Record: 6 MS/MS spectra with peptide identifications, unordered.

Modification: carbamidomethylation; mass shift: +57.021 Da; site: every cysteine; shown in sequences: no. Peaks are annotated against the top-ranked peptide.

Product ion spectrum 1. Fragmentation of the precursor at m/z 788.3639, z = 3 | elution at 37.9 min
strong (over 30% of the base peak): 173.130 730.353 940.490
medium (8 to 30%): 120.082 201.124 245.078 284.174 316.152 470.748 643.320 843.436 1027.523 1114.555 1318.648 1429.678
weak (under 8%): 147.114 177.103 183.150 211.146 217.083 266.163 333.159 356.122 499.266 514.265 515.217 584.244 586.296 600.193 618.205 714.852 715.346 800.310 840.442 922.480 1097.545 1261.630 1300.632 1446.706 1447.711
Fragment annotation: y(1) (147.114), y(2) (284.174), y(4) (499.266), y(5) (586.296), y(6) (643.320), y(7) (730.353), y(8) (843.436), y(9) (940.490), y(9)^2 (470.748), y(10) (1027.523), y(10)^2 (514.265), y(11) (1114.555), y(12) (1261.630), y(13) (1318.648), y(14) (1446.706), b(2) (201.124), b(3) (316.152), y(2)-18 (266.163), y(9)-18 (922.480), y(13)-18 (1300.632), y(14)-17 (1429.678), y(14)-18^2 (714.852), y(14)-17^2 (715.346), b(8)-18 (800.310), a(2) (173.130), internal PL-28 (183.150), internal PL (211.146), internal DE-28 (217.083), internal DE (245.078), internal QGF (333.159), F immonium (120.082), y(14) 13C (1447.711)
ID: SLDEN(deam)GNSVQGFSSPLSGSSQHK [high, 85%]; or SLDENGN(deam)SVQGFSSPLSGSSQHK [very low, 15%]
Precursor error: +1.1 ppm
Order taken from the database: S1-L2, E4-V9, S20-Q21

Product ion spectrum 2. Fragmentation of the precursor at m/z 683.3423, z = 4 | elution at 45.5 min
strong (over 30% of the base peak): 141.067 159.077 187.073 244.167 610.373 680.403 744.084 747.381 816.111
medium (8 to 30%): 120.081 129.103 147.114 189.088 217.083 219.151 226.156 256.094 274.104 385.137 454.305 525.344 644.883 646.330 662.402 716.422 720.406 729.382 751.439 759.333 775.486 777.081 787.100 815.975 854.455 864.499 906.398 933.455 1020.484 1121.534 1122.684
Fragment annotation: y(1) (147.114), y(2) (244.167), y(4) (454.305), y(5) (525.344), y(6) (662.402), y(7) (775.486), y(10) (1122.684), y(11)^2 (610.373), y(13)^2 (729.382), b(2) (187.073), b(3) (274.104), b(7) (759.333), b(8) (906.398), y(1)-18 (129.103), y(2)-18 (226.156), y(12)-98^2 (644.883), y(13)-98^2 (680.403), y(15)-98^2 (751.439), b(3)-18 (256.094), b(4)-18 (385.137), a(2) (159.077), internal SE-28 (189.088), internal SE (217.083), F immonium (120.081)
ID: ADSEAERFPGAAAAS(ph)PPHLLHAPLPK [very high, 99%]
Precursor error: +2.7 ppm
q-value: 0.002
Species: Trichoplusia ni
Order taken from the database: A1-D2, E4-R7, P9-A13, A14-S15, P17-L19, P23-L24

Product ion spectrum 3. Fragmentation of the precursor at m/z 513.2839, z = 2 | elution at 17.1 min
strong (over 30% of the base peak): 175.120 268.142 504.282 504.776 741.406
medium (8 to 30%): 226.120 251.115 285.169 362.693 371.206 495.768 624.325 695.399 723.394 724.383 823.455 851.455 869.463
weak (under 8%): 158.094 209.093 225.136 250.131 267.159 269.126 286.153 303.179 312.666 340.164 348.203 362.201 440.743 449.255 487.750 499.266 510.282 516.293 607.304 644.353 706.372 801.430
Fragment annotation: y(1) (175.120), y(2) (303.179), y(4) (516.293), y(5) (644.353), y(6) (741.406), y(6)^2 (371.206), y(7)^2 (449.255), b(2) (285.169), b(4) (510.282), b(5) (624.325), b(5)^2 (312.666), b(6) (723.394), b(6)^2 (362.201), b(7) (851.455), y(1)-17 (158.094), y(2)-17 (286.153), y(4)-17 (499.266), y(6)-17 (724.383), y(6)-17^2 (362.693), y(7)-17^2 (440.743), b(2)-18 (267.159), b(2)-17 (268.142), b(5)-17 (607.304), b(6)-17 (706.372), a(6) (695.399), a(7) (823.455), precursor-18^2 (504.282), precursor-17^2 (504.776), internal PQ (226.120), internal PQN (340.164)
ID: QRPQNVQR [very high, 99%]
Precursor error: +0.6 ppm
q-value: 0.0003
Species: Trichoplusia ni
Order taken from the database: none

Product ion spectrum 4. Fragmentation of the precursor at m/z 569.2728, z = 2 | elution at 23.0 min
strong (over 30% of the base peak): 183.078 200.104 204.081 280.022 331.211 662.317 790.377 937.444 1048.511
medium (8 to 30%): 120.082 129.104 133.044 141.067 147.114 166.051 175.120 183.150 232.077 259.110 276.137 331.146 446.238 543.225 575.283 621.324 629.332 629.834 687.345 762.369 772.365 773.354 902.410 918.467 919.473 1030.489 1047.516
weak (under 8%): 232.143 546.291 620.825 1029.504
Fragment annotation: y(1) (175.120), y(2) (232.143), y(3) (331.211), y(4) (446.238), y(5) (575.283), y(6) (662.317), y(7) (790.377), y(8) (937.444), b(2) (200.104), y(7)-18 (772.365), y(7)-17 (773.354), b(2)-17 (183.078), internal QF (276.137), F immonium (120.082)
ID: AQFQSEDVGR with an M+1 precursor [very high, 99%]
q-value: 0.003
Species: Trichoplusia ni
Order taken from the database: A1-Q2

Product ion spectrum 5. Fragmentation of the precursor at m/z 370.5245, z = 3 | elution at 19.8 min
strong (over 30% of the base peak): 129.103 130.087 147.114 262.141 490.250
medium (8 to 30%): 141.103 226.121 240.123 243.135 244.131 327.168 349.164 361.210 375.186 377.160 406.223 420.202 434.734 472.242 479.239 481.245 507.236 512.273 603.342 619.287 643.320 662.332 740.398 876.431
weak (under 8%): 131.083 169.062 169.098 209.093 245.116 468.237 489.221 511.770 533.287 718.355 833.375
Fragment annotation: y(1) (147.114), y(2) (262.141), y(3) (361.210), y(4) (490.250), y(5) (603.342), y(6) (740.398), y(7)^2 (406.223), y(8)^2 (434.734), y(10)^2 (511.770), b(6) (507.236), b(8)^2 (375.186), y(1)-18 (129.103), y(1)-17 (130.087), y(2)-18 (244.131), y(2)-17 (245.116), y(4)-18 (472.242), b(6)-18 (489.221), a(2) (131.083), a(6) (479.239), internal IE (243.135), internal T(-h2o)GAH (349.164)
ID: SAT(-h2o)GAHIEVDK [high, 85%]
Precursor error: +0.3 ppm
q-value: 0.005
Species: Trichoplusia ni
Order taken from the database: A2-T3

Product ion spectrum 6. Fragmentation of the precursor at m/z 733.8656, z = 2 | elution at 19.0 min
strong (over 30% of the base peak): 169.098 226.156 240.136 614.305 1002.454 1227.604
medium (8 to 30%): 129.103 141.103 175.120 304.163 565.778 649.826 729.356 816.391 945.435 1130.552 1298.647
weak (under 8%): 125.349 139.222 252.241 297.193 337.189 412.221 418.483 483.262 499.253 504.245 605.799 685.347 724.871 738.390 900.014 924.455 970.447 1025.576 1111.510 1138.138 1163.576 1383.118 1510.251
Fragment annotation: y(1) (175.120), y(2) (304.163), y(4) (504.245), y(7) (729.356), y(8) (816.391), y(9) (945.435), y(10) (1002.454), y(11) (1130.552), y(11)^2 (565.778), y(12) (1227.604), y(12)^2 (614.305), y(13) (1298.647), y(13)^2 (649.826), y(14)^2 (685.347), b(2) (169.098), b(3) (240.136), b(4) (337.189), b(8) (738.390), b(13) (1163.576), a(2) (141.103), precursor-18^2 (724.871), internal PK (226.156), internal APK (297.193), internal PKGE (412.221), internal PKGES (499.253)
ID: PAAPKGESPGAAEER [very high, 99%]
Precursor error: +0.4 ppm
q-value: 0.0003
Species: Trichoplusia ni
Order taken from the database: P9-A11, A12-E13

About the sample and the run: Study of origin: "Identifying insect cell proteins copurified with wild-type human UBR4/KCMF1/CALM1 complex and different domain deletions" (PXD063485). Sample source (organism): Trichoplusia ni. Conditions of this sample: strain: High Five cells; material: purified recombinant human UBR4/KCMF1/CALM1 complex with copurified insect proteins; extract: HisTrap affinity and size-exclusion purification. The digesting enzyme was trypsin. The instrument in this experiment was Orbitrap Exploris 480; ions were fragmented by HCD.